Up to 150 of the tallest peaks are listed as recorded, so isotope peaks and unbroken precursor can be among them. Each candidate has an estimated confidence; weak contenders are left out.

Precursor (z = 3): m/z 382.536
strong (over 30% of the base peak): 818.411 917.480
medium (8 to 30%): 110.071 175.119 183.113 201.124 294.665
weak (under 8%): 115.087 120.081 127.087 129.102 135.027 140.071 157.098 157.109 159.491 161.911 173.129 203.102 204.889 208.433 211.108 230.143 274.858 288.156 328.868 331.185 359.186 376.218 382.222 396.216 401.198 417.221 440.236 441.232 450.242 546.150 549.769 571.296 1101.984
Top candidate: EVVTEEQRR, 99%
Modifications: none
Formula: C46H80N16O18
Share of listed intensity explained: 66%
Bonds covered: 6 of 8
From protein: Arrestin domain-containing protein 3 (ARRDC3, Q96B67)
Protein's organism: Homo sapiens
Measured neutral mass: 1144.586 Da
Order taken from the database: E1-V2, Q7-R8
Matched peaks:
| m/z | ion |
|---|---|
| 175.119 | y1 |
| 230.143 | y3 2+ |
| 294.665 | y4 2+ |
| 359.186 | y5 2+ |
| 818.411 | y6 |
| 917.480 | y7 |
| 157.109 | y1-H2O |
| 571.296 | y4-NH3 |
| 401.198 | y6-NH3 2+ |
| 450.242 | y7-H2O 2+ |
| 211.108 | b2-H2O |
| 201.124 | a2 |

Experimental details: The sample material stems from Homo sapiens. The sample: material: primary tumor tissue (colon); clinical group: colorectal adenocarcinoma; extract: HLA class I peptides (W6/32 immunoprecipitation). The peptides were measured without protease digestion. Spectrometer: Orbitrap Ascend.